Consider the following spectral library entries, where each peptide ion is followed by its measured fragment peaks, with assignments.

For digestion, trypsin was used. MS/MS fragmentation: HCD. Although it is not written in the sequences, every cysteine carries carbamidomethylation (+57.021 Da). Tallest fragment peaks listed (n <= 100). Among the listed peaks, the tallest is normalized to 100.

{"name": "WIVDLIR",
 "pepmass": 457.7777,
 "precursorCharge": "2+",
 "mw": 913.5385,
 "Mz": [66.730, 67.450, 68.376, 68.484, 68.487, 69.071, 70.066, 72.082, 74.061, 80.940, 84.045, 84.082, 86.097, 88.040, 90.852, 98.175, 101.072, 102.012, 102.056, 104.054, 110.072, 112.087, 115.087, 116.071, 120.081, 129.103, 130.065, 130.087, 132.081, 136.076, 141.066, 141.103, 142.066, 143.118, 144.080, 156.113, 158.093, 159.077, 159.092, 159.102, 160.076, 169.134, 170.060, 171.113, 173.093, 173.128, 175.119, 184.112, 185.165, 186.127, 187.071, 187.087, 197.129, 198.128, 199.180, 200.144, 201.123, 210.129, 211.144, 211.482, 213.159, 215.103, 226.119, 227.154, 227.175, 229.119, 251.152, 255.149, 255.170, 271.176, 272.176, 283.144, 284.173, 288.204, 300.171, 310.214, 328.186, 339.204, 354.217, 359.089, 384.260, 401.287, 413.275, 435.266, 441.273, 496.308, 498.306, 499.295, 516.315, 526.289, 583.332, 615.383, 625.370, 682.403, 728.465, 747.662, 783.473, 784.258, 795.496, 798.459],
 "RelativeIntensity": [1, 1, 5, 1, 2, 1, 29, 36, 2, 1, 4, 4, 58, 1, 1, 1, 2, 1, 3, 3, 7, 1, 5, 3, 13, 4, 17, 3, 25, 10, 9, 6, 2, 12, 6, 2, 4, 7, 67, 2, 3, 17, 49, 2, 2, 3, 33, 4, 4, 2, 5, 24, 9, 4, 3, 23, 3, 3, 2, 2, 2, 3, 5, 16, 3, 3, 2, 48, 2, 10, 89, 8, 4, 6, 10, 4, 11, 2, 3, 1, 2, 39, 2, 3, 2, 5, 2, 2, 25, 1, 3, 100, 3, 2, 33, 2, 6, 2, 2, 3],
 "label": ["", "", "", "", "", "", "", "imm. V", "", "", "", "", "imm. L/I", "imm. D", "", "", "", "", "", "", "", "imm. R-NH3", "", "", "", "", "", "", "", "", "", "", "", "", "", "", "y1-NH3", "", "imm. W", "", "", "", "", "", "", "", "y1", "", "IV-CO internal", "", "", "", "", "", "LI-CO internal", "", "DL-CO internal", "", "", "", "IV internal", "VD internal", "", "", "LI internal", "DL internal", "", "", "", "y2-NH3", "a2", "", "", "y2", "b2", "", "IVD internal", "", "", "", "y3-NH3", "y3", "", "", "IVDL internal", "", "y4-H2O", "", "y4", "", "", "y5", "", "", "y6", "", "", "", "", ""]}
Estimated probability: 99%

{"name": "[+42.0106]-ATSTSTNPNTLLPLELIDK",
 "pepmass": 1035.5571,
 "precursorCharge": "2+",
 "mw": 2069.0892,
 "Mz": [143.082, 147.113, 153.066, 159.092, 167.117, 171.077, 174.164, 175.120, 183.150, 184.074, 189.087, 197.092, 208.248, 209.582, 211.146, 212.104, 215.103, 215.139, 240.099, 250.764, 254.113, 262.141, 263.140, 266.114, 272.124, 284.125, 284.153, 295.139, 299.062, 302.134, 306.908, 308.136, 308.663, 313.150, 339.165, 340.187, 341.145, 359.156, 367.161, 375.224, 385.172, 403.181, 426.237, 428.185, 453.270, 454.195, 472.204, 488.309, 508.123, 555.241, 566.357, 573.250, 617.349, 681.384, 827.488, 940.577, 1154.723, 1314.753, 1365.797, 1582.929],
 "RelativeIntensity": [5, 13, 4, 5, 5, 14, 4, 6, 10, 9, 6, 9, 5, 5, 7, 10, 15, 5, 5, 8, 6, 11, 7, 19, 7, 32, 7, 15, 6, 12, 5, 6, 5, 17, 7, 22, 15, 7, 26, 11, 48, 22, 11, 7, 21, 20, 25, 17, 7, 20, 18, 16, 17, 7, 100, 19, 9, 9, 56, 9],
 "label": ["", "y1", "", "", "", "TS-H2O internal", "", "", "LP-CO internal", "", "TS internal", "b2-H2O", "", "", "LP internal", "NP internal", "b2", "TL internal", "", "", "", "y2", "", "", "", "b3-H2O", "", "TNP-H2O internal", "", "b3", "", "", "", "TNP internal", "", "PLE internal", "", "", "", "y3", "b4-H2O", "b4", "PNTL internal", "", "LPLE internal", "", "b5-H2O", "y4", "", "", "PLELI internal", "b6-H2O", "y5", "PLELID internal", "y7", "y8", "y10", "", "y12", ""]}
Estimated probability: 99%

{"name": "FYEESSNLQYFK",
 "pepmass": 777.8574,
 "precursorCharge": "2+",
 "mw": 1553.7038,
 "Mz": [110.071, 120.073, 120.081, 120.090, 129.103, 130.065, 130.086, 136.076, 143.118, 147.113, 158.096, 159.078, 159.092, 171.114, 175.119, 183.150, 185.129, 197.129, 200.103, 201.124, 202.084, 211.144, 212.103, 213.103, 215.139, 217.082, 230.130, 231.098, 241.100, 242.151, 254.150, 258.100, 258.124, 259.093, 265.119, 283.145, 287.136, 289.188, 293.114, 294.181, 311.139, 313.186, 328.112, 357.194, 400.219, 414.199, 428.238, 440.183, 457.245, 472.186, 476.268, 476.771, 490.197, 513.230, 531.292, 543.323, 568.282, 585.301, 642.278, 647.320, 664.375, 679.340, 698.389, 733.354, 748.468, 812.430, 813.422, 848.374, 861.429, 899.463, 940.423, 951.530, 953.548, 957.519, 969.474, 974.512, 986.500, 1011.445, 1012.437, 1013.453, 1027.522, 1045.555, 1064.610, 1069.503, 1097.530, 1098.516, 1115.544, 1116.536, 1117.557, 1126.471, 1157.558, 1158.613, 1197.503, 1198.505, 1226.591, 1244.577, 1245.582, 1296.587, 1297.585, 1408.647],
 "RelativeIntensity": [4, 4, 75, 4, 13, 16, 9, 98, 6, 16, 11, 6, 19, 6, 21, 6, 6, 5, 6, 8, 4, 6, 6, 6, 4, 4, 24, 8, 6, 6, 4, 4, 55, 7, 8, 100, 7, 4, 10, 17, 28, 5, 5, 13, 7, 7, 8, 9, 17, 6, 6, 6, 4, 5, 37, 15, 8, 10, 8, 5, 5, 7, 7, 17, 4, 8, 4, 12, 21, 12, 5, 45, 11, 11, 5, 14, 22, 12, 13, 5, 4, 23, 5, 5, 4, 6, 15, 16, 5, 13, 5, 7, 14, 23, 6, 16, 18, 8, 12, 5],
 "label": ["", "", "imm. F", "", "y1-H2O", "", "y1-NH3", "imm. Y", "", "y1", "", "", "", "", "", "", "", "", "", "", "", "", "", "", "", "", "", "", "", "", "", "", "", "", "", "a2", "", "", "", "y2", "b2", "", "", "", "", "", "", "b3", "y3", "", "", "", "", "", "", "", "y4-NH3", "y4", "", "", "", "", "y5", "", "", "y6", "", "", "", "y7", "", "", "", "", "y8-NH3", "", "y8", "", "", "", "", "", "", "", "y9-H2O", "y9-NH3", "y9", "", "", "", "", "", "", "", "", "y10", "y10 iso1", "", "", ""]}
Estimated probability: 99%

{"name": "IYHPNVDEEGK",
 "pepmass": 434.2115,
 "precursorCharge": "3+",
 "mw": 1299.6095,
 "Mz": [91.055, 98.985, 101.072, 101.108, 102.056, 110.072, 112.087, 115.087, 116.071, 120.081, 129.066, 129.103, 130.087, 131.118, 136.076, 138.066, 143.081, 147.113, 158.093, 159.092, 166.061, 167.082, 173.129, 175.119, 183.113, 184.108, 186.124, 187.072, 187.108, 197.128, 204.135, 212.103, 215.139, 217.081, 226.119, 228.114, 235.119, 240.135, 244.093, 244.166, 245.077, 249.159, 251.150, 262.141, 273.135, 284.103, 301.130, 311.172, 313.158, 315.167, 319.161, 331.152, 333.178, 349.163, 362.179, 368.674, 369.223, 377.172, 381.214, 385.220, 386.737, 390.200, 396.202, 409.175, 414.214, 424.228, 426.200, 444.209, 462.218, 490.242, 498.306, 503.282, 503.734, 505.236, 512.228, 512.739, 515.332, 537.304, 555.238, 559.242, 577.247, 594.270, 597.318, 598.370, 618.299, 624.298, 625.310, 626.367, 643.386, 656.283, 676.314, 684.281, 723.371, 736.331, 753.346, 754.458, 790.354, 869.398, 870.389, 887.412],
 "RelativeIntensity": [5, 4, 12, 5, 15, 100, 3, 17, 31, 24, 8, 97, 29, 4, 59, 5, 7, 33, 5, 6, 30, 4, 3, 23, 3, 4, 10, 4, 5, 8, 36, 18, 5, 3, 4, 17, 4, 11, 4, 6, 5, 5, 4, 5, 33, 33, 91, 8, 4, 15, 10, 5, 14, 4, 3, 3, 6, 7, 5, 20, 4, 21, 5, 3, 24, 11, 16, 22, 16, 5, 16, 5, 5, 4, 4, 4, 4, 5, 9, 3, 24, 4, 4, 7, 6, 6, 11, 31, 5, 8, 8, 6, 6, 3, 8, 20, 10, 5, 5, 61],
 "label": ["", "", "", "imm. K", "imm. E", "imm. H", "", "", "", "", "", "y1-H2O", "y1-NH3", "", "imm. Y", "", "", "y1", "", "", "", "", "", "", "", "", "y2-H2O", "", "y2-NH3", "", "y2", "", "", "", "", "", "", "", "", "", "", "a2", "", "", "", "", "", "PNV internal", "b5^2", "y3-H2O", "", "", "y3", "HPN internal", "", "", "", "", "", "", "", "", "b3-H2O", "", "b3", "", "PNVD internal", "y8^2", "y4", "", "", "", "y9-H2O^2", "", "YHPN internal", "y9^2", "", "", "PNVDE internal", "", "y5", "y10^2", "a5", "", "", "", "b5", "", "", "", "y6", "PNVDEE internal", "", "", "", "", "y7", "y8-H2O", "y8-NH3", "y8"]}
Estimated probability: 99%

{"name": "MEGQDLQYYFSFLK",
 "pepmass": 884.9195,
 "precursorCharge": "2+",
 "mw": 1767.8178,
 "Mz": [129.066, 129.102, 130.087, 136.076, 147.113, 159.077, 159.092, 169.061, 169.134, 175.119, 186.087, 188.074, 197.129, 201.124, 215.086, 216.098, 227.103, 228.134, 229.119, 230.115, 233.096, 233.165, 235.108, 242.150, 244.093, 244.130, 260.198, 261.091, 264.136, 284.089, 292.130, 297.120, 299.139, 301.114, 312.156, 315.131, 315.167, 318.111, 327.133, 335.139, 348.191, 357.177, 364.165, 369.179, 380.162, 382.176, 395.124, 400.234, 405.212, 407.267, 412.147, 413.143, 414.198, 430.158, 445.206, 446.170, 455.194, 474.202, 494.298, 520.239, 525.238, 527.228, 561.197, 563.299, 574.273, 585.230, 641.367, 671.287, 679.228, 683.304, 687.340, 690.298, 733.362, 734.357, 792.374, 804.433, 836.361, 848.393, 849.388, 850.410, 950.476, 967.495, 970.761, 1009.471, 1014.448, 1075.525, 1077.555, 1078.540, 1079.524, 1095.548, 1106.544, 1146.568, 1147.550, 1208.647, 1210.684, 1323.671, 1471.710, 1508.752, 1509.751, 1559.703],
 "RelativeIntensity": [18, 28, 20, 46, 40, 9, 9, 22, 9, 15, 36, 56, 9, 16, 8, 9, 8, 11, 22, 9, 100, 10, 21, 14, 9, 15, 31, 98, 9, 20, 11, 38, 8, 44, 8, 20, 9, 33, 20, 24, 8, 19, 9, 12, 8, 12, 9, 8, 8, 28, 30, 8, 10, 12, 9, 9, 10, 8, 72, 12, 9, 8, 16, 13, 8, 10, 64, 14, 8, 13, 11, 9, 14, 11, 8, 62, 10, 21, 26, 10, 8, 81, 9, 15, 9, 14, 12, 35, 13, 53, 14, 11, 12, 43, 11, 54, 15, 33, 39, 9],
 "label": ["", "y1-H2O", "y1-NH3", "imm. Y", "y1", "", "", "", "", "", "GQ internal", "", "", "DL-CO internal", "", "QD-CO internal", "", "", "DL internal", "", "a2", "", "FS internal", "LQ internal", "QD internal", "", "y2", "b2", "QY-CO internal", "", "QY internal", "EGQ-H2O internal", "YY-CO internal", "GQD internal", "", "EGQ internal", "", "b3", "YY internal", "", "SFL internal", "QDL internal", "FSF-H2O internal", "", "", "FSF internal", "", "", "LQY internal", "y3", "", "", "GQDL internal", "EGQD internal", "", "b4", "QYY internal", "YYF internal", "y4", "DLQY internal", "", "", "b5", "", "", "", "y5", "", "", "", "", "", "", "", "", "y6", "", "", "", "", "y7-NH3", "y7", "", "", "", "", "y8-H2O", "y8-NH3", "", "y8", "", "", "", "y9", "", "y10", "", "y12", "y12 iso1", ""]}
Estimated probability: 99%